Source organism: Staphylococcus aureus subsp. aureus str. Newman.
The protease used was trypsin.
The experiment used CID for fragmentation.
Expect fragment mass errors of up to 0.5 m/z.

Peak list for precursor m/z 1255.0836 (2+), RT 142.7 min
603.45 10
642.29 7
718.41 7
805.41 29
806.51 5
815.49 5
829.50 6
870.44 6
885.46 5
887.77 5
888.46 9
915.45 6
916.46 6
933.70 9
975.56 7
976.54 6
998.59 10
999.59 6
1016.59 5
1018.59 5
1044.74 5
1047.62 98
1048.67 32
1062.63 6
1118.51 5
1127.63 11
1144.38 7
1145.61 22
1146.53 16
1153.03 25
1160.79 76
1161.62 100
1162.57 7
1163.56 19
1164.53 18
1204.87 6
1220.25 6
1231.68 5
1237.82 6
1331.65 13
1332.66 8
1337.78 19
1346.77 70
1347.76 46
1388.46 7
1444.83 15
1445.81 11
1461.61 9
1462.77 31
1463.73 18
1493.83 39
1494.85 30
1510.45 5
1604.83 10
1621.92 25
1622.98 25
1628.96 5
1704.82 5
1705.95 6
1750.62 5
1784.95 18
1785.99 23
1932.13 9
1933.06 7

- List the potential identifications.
  TSPYEFYQFWINQSDEDVIK [0.99]

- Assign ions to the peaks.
  603.45 [y5], 718.41 [y6], 805.41 [y7], 933.70 [y8], 1047.62 [y9], 1160.79 [y10], 1346.77 [y11], 1493.83 [y12], 1621.92 [y13], 1784.95 [y14], 1932.13 [y15], 1204.87 [y19 2+], 888.46 [b7], 1016.59 [b8], 1163.56 [b9], 1462.77 [b11], 1704.82 [b13], 915.45 [y8-H2O], 1604.83 [y13-NH3], 870.44 [b7-H2O], 998.59 [b8-H2O], 1145.61 [b9-H2O], 1331.65 [b10-H2O], 1444.83 [b11-H2O], 806.51 [y7 isotope], 1048.67 [y9 isotope], 1347.76 [y11 isotope], 1445.81 [b11-H2O isotope], 1463.73 [b11 isotope], 1494.85 [y12 isotope], 1622.98 [y13 isotope], 1705.95 [b13 isotope], 1785.99 [y14 isotope], 1933.06 [y15 isotope]

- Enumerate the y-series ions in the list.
  y5, y6, y7, y8, y9, y10, y11, y12, y13, y14, y15 and y19.

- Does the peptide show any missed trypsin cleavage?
  None were missed.